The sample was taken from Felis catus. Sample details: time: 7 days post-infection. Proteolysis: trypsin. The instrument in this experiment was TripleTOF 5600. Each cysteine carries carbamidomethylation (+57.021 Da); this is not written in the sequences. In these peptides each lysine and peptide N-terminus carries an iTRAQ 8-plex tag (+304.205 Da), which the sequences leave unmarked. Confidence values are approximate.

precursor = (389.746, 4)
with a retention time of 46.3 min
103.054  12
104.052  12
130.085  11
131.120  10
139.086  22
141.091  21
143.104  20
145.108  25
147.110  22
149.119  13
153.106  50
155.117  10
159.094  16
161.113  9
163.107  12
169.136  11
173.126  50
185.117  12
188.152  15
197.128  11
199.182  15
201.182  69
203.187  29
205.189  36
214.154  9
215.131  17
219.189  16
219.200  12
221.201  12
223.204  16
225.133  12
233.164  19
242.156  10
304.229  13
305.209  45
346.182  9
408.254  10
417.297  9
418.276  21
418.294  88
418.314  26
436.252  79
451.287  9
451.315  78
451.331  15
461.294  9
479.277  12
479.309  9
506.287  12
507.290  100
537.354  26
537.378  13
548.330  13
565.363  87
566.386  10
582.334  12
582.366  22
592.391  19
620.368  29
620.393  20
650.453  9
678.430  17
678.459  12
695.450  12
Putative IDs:
1. MAILQIMK [90%]
Elemental formula: C56[13C]14H126N16[15N]2O16S2; Explained intensity: 27%; Bonds covered: 6 of 7; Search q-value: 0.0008; Protein match: Tripartite motif containing 28 (TRIM28, A0ABI8AP92); Position in protein: 295-302; Protein's organism: Felis catus; Observed mass: 1554.955 Da
Peak annotations:
103.054  12 "n/a"
104.052  12 "Imm-M"
130.085  11 "n/a"
131.120  10 "n/a"
139.086  22 "n/a"
141.091  21 "n/a"
143.104  20 "n/a"
145.108  25 "n/a"
147.110  22 "n/a"
149.119  13 "n/a"
153.106  50 "n/a"
155.117  10 "n/a"
159.094  16 "n/a"
161.113  9 "n/a"
163.107  12 "n/a"
169.136  11 "n/a"
173.126  50 "n/a"
185.117  12 "n/a"
188.152  15 "n/a"
197.128  11 "n/a"
199.182  15 "n/a"
201.182  69 "n/a"
203.187  29 "n/a"
205.189  36 "n/a"
214.154  9 "n/a"
215.131  17 "n/a"
219.189  16 "n/a"
219.200  12 "n/a"
221.201  12 "n/a"
223.204  16 "n/a"
225.133  12 "n/a"
233.164  19 "n/a"
242.156  10 "n/a"
304.229  13 "n/a"
305.209  45 "intact tag"
346.182  9 "n/a"
408.254  10 "a1"
417.297  9 "n/a"
418.276  21 "n/a"
418.294  88 "n/a"
418.314  26 "n/a"
436.252  79 "b1"
451.287  9 "n/a"
451.315  78 "y1"
451.331  15 "n/a"
461.294  9 "n/a"
479.277  12 "n/a"
479.309  9 "n/a"
506.287  12 "n/a"
507.290  100 "b2"
537.354  26 "n/a"
537.378  13 "n/a"
548.330  13 "n/a"
565.363  87 "n/a"
566.386  10 "n/a"
582.334  12 "n/a"
582.366  22 "y2"
592.391  19 "a3"
620.368  29 "b3"
620.393  20 "n/a"
650.453  9 "n/a"
678.430  17 "n/a"
678.459  12 "n/a"
695.450  12 "y3"